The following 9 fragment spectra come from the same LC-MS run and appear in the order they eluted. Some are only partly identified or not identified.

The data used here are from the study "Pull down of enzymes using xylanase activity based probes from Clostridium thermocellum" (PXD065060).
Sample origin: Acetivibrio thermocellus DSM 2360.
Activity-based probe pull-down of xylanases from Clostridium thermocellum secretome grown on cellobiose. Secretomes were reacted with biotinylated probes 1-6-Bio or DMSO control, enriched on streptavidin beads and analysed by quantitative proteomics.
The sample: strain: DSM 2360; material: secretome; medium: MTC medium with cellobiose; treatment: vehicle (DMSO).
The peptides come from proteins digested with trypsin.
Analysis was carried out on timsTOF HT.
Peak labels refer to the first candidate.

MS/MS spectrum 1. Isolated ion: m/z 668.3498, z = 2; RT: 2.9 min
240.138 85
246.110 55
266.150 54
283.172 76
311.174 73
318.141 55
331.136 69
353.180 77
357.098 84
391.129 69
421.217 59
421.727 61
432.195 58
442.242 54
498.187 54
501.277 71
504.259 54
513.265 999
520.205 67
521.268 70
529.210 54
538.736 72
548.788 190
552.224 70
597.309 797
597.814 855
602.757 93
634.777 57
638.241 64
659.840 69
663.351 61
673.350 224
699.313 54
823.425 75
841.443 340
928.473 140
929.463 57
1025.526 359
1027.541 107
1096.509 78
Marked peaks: [(673.35, "y6"), (841.44, "y8 +PA"), (421.22, "y8^2+"), (928.47, "y9 +S"), (1025.53, "y10 +P"), (513.27, "y10^2+"), (548.79, "y11^2+ +A"), (597.31, "y12^2+ +P"), (240.14, "b3 +AAP"), (311.17, "b4 +A"), (663.35, "b8"), (823.43, "y8-18"), (504.26, "y10-18^2+"), (659.84, "precursor-17^2+"), (266.15, "int(PAP)"), (353.18, "int(PAPS)"), (521.27, "int(PAPSPA)"), (597.81, "y12^2+ iso1")]
Best match: AAPAPSPAPAQETK [fairly high, 90%]

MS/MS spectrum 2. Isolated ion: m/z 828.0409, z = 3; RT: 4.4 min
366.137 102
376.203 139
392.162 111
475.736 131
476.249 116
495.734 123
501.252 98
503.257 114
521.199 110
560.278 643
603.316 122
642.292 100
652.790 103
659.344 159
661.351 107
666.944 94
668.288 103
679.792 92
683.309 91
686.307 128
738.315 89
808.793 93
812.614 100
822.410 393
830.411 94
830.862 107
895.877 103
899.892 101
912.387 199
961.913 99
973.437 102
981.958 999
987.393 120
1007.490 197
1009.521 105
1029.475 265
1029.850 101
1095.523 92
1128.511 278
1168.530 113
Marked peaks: [(503.26, "y5"), (560.28, "y6 +G"), (659.34, "y7 +V"), (822.41, "y8 +Y"), (475.74, "y9^2+ +Q"), (1007.49, "y10 +G"), (981.96, "y19^2+"), (392.16, "b3 +NNY"), (738.32, "b13^2+"), (830.86, "b15^2+ +GQ"), (912.39, "b16^2+ +Y"), (961.91, "b17^2+ +V"), (495.73, "y10-17^2+"), (973.44, "y19-17^2+")]
Best match: NNYQNAHSATTWSGQYVGGAEAR [low, 40%]

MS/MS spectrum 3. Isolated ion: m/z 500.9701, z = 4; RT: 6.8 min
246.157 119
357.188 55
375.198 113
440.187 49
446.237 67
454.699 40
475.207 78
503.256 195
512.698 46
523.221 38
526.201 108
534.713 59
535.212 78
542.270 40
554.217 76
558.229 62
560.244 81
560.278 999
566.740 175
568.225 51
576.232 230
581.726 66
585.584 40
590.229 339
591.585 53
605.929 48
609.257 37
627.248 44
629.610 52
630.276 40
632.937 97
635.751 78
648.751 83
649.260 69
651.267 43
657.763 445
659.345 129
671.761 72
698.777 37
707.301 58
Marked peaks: no assignments
Best match: none found

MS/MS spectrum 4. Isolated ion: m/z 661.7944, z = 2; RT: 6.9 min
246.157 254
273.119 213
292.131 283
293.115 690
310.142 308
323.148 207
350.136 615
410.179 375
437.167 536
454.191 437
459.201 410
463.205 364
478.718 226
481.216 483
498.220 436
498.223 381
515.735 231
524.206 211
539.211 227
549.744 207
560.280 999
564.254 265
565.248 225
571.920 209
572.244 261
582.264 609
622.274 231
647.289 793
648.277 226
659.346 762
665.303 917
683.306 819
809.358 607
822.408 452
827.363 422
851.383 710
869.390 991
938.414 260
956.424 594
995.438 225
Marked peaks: [(310.14, "y2 +QY"), (454.19, "y4 +SG"), (323.15, "b3 +NAH"), (410.18, "b4 +S"), (481.22, "b5 +A"), (582.26, "b6 +T"), (683.31, "b7 +T"), (869.39, "b8 +W"), (956.42, "b9 +S"), (478.72, "b9^2+"), (292.13, "y2-18"), (293.12, "y2-17"), (350.14, "y3-17"), (437.17, "y4-17"), (622.27, "y5-18"), (463.21, "b5-18"), (564.25, "b6-18"), (665.30, "b7-18"), (851.38, "b8-18"), (938.41, "b9-18"), (995.44, "b10-18"), (498.22, "b10-18^2+"), (273.12, "int(SGQ)"), (459.20, "int(WSGQ)")]
Best match: NAHSATTWSGQY [high, 99%]

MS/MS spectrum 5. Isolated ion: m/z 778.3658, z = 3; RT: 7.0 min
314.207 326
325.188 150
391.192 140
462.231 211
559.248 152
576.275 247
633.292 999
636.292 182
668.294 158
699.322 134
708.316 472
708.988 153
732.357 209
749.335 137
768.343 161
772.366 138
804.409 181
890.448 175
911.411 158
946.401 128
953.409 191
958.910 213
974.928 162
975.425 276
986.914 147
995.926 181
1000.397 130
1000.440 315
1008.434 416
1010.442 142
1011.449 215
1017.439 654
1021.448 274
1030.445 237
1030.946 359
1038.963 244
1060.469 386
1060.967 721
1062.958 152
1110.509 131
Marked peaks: no assignments
Best match: none found

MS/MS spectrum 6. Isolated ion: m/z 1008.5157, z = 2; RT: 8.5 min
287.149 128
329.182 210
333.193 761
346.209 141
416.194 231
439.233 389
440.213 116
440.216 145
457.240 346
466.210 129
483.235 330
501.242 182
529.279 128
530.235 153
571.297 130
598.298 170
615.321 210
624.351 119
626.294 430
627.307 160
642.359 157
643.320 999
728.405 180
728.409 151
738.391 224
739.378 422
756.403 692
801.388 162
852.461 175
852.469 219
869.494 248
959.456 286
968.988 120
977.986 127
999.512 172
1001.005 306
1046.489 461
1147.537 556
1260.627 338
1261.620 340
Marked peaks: [(333.19, "y2 +WK"), (801.39, "y7"), (959.46, "y9 +GT"), (1046.49, "y10 +S"), (1147.54, "y11 +T"), (1260.63, "y12 +L"), (329.18, "b3 +INT"), (457.24, "b4 +Q"), (643.32, "b5 +W"), (756.40, "b6 +L"), (869.49, "b7 +L"), (501.24, "y4-17"), (439.23, "b4-18"), (440.21, "b4-17"), (626.29, "b5-17"), (738.39, "b6-18"), (739.38, "b6-17"), (852.46, "b7-17"), (615.32, "a5"), (728.41, "a6"), (999.51, "precursor-18^2+"), (416.19, "int(TQW)"), (529.28, "int(TQWL)"), (530.24, "int(NTQW)"), (1261.62, "y12 iso1")]
Best match: INTQWLLTSGTTE[Dehydrated]ANAWK [very low, 25%] or INTQWLLTSGTT[Dehydrated]EANAWK [very low, 20%]
Positional isomers that this scan does not fully resolve.

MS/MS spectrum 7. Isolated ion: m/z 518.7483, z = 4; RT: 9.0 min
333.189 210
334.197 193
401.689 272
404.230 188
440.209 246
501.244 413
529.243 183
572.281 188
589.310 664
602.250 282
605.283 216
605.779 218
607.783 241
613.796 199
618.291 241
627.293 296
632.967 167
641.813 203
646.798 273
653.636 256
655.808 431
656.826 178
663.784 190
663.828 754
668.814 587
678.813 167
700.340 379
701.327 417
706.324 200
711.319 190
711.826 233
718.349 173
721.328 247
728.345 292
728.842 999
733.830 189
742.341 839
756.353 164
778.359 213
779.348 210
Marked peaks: [(333.19, "y2 +WK"), (404.23, "y3 +A"), (589.31, "y5 +AN"), (602.25, "y11^2+"), (501.24, "y4-17"), (572.28, "y5-17"), (706.32, "y13-18^2+"), (440.21, "b4-17")]
Best match: INTQWLLTSGTTEANAWK plus a potassium ion in place of a proton (+37.956 Da), site not determined [very low, 35%]

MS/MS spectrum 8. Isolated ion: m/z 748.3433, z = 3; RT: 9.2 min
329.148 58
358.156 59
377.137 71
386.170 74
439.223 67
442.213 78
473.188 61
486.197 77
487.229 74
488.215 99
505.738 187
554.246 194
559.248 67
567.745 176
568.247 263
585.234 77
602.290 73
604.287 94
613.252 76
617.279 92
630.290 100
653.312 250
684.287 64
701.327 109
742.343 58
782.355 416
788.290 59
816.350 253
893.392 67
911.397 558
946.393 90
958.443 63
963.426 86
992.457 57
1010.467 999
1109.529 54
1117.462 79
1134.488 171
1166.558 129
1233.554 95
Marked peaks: no assignments
Best match: no peptide assigned

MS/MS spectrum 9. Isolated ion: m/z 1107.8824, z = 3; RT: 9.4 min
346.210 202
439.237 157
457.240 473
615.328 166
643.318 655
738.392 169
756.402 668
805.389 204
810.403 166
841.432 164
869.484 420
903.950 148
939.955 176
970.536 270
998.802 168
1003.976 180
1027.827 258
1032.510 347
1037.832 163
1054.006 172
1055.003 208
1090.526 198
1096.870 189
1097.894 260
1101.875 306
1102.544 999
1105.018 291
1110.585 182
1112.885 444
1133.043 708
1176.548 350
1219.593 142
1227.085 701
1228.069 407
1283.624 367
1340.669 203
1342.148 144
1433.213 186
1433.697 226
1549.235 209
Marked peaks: no assignments
Best match: unidentified